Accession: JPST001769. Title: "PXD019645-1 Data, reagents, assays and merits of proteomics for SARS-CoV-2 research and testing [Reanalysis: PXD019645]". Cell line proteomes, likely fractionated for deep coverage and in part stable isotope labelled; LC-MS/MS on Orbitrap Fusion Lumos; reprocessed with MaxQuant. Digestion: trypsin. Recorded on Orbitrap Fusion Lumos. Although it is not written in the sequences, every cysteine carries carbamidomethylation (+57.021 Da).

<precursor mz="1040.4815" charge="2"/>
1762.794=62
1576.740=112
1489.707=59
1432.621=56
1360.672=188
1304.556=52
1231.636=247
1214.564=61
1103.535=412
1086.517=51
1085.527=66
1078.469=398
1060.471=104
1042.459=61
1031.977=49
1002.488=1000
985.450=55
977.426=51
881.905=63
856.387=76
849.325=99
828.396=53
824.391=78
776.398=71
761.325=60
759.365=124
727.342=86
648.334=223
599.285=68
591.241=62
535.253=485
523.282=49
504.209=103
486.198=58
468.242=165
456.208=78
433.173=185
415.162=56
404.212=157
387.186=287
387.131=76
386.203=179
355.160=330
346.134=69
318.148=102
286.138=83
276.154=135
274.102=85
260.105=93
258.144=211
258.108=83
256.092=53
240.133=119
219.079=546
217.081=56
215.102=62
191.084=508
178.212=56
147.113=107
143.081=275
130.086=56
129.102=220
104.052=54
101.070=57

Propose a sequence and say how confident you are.
SMVDASEEKTPEQIMQEK
Certainty: 99%

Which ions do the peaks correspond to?
101.070: immonium Q, 104.052: immonium M, 129.102: y1-H2O, 130.086: y1-NH3, 147.113: y1, 191.084: a2, 215.102: VD internal, 217.081: SE internal, 219.079: b2, 256.092: DAS-H2O internal, 258.108: EQ internal, 258.144: y2-H2O, 260.105: MQ internal, 274.102: DAS internal, 276.154: y2, 286.138: VDA internal, 318.148: b3, 355.160: PEQ internal, 386.203: y3-H2O, 387.186: y3-NH3, 404.212: y3, 415.162: b4-H2O, 433.173: b4, 456.208: TPEQ internal, 468.242: PEQI internal, 486.198: b5-H2O, 504.209: b5, 535.253: y4, 591.241: b6, 599.285: PEQIM internal, 648.334: y5, 727.342: PEQIMQ internal, 759.365: y6-NH3, 776.398: y6, 824.391: y14^2, 849.325: b8, 881.905: y15^2, 977.426: b9, 985.450: y8-NH3, 1002.488: y8, 1031.977: p-NH3^2, 1060.471: b10-H2O, 1078.469: b10, 1085.527: y9-H2O, 1086.517: y9-NH3, 1103.535: y9, 1231.636: y10, 1304.556: b12, 1360.672: y11, 1432.621: b13, 1489.707: y12, 1576.740: y13, 1762.794: y15